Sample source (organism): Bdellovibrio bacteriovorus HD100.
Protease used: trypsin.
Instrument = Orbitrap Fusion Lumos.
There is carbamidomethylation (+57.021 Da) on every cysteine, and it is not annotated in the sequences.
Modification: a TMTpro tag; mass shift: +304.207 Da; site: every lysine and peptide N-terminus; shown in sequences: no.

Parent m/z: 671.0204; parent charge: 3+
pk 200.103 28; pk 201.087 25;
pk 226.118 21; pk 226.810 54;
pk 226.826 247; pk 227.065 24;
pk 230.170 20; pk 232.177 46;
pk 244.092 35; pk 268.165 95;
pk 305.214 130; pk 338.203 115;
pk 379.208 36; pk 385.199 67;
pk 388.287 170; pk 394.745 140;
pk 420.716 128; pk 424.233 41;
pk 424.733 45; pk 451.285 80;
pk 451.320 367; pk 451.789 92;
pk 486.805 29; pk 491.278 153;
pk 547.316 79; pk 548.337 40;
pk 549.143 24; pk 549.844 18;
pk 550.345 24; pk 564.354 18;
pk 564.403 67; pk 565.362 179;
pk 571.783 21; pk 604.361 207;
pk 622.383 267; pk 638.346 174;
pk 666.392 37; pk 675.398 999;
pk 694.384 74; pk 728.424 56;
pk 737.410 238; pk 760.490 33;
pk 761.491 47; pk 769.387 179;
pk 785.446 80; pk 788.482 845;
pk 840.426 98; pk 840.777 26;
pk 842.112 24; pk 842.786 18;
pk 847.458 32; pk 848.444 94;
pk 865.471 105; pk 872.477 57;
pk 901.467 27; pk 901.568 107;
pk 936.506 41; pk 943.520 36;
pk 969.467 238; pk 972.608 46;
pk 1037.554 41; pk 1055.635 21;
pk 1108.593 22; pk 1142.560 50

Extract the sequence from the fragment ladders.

With a charge of 3+, the precursor at m/z 671.0204 amounts to 2010.039 Da as a neutral molecule.

y series, C-terminal residue first, counted from water plus a proton (19.018):
y1 451.320: +432.302 = K(+304.21)
y2 565.362: +114.042 = N
y3 728.424: +163.062 = Y
y4 785.446: +57.022 = G
y5 872.477: +87.031 = S
y6 943.520: +71.043 = A
Intact peptide (MH+) less the final y ion: 1067.53 = a stretch that the mass alone does not identify

b series, N-terminal residue first, counted from a proton (1.007):
b(n) 638.346: +637.339 = a gap that fits F + W, or M(+15.99) + W, after taking off the terminal +304.21 (order open)
b(n) 769.387: +131.041 = M
b(n) 840.426: +71.039 = A
b(n) 969.467: +129.041 = E

Given the precursor mass, the b ion at 969.467 and the y ion at 943.520 break bonds that are 99.07 apart: V

Result: [637.339]MAEVASGYNK, incomplete where a mass is shown.

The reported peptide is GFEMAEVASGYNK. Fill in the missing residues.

(+304.21)-GFE accounts for the 637.339 gap (calc. 637.340).
Peptide mass: 2010.038 Da (calculated).

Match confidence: confident
Ion assignments: y1 +K = 451.320 | y2 +N = 565.362 | y3 +Y = 728.424 | y4 +G = 785.446 | y5 +S = 872.477 | y6 +A = 943.520 | b3 +GFE = 638.346 | b4 +M = 769.387 | b5 +A = 840.426 | b6 +E = 969.467 | y2-NH3 = 548.337 | cleaved tag = 305.214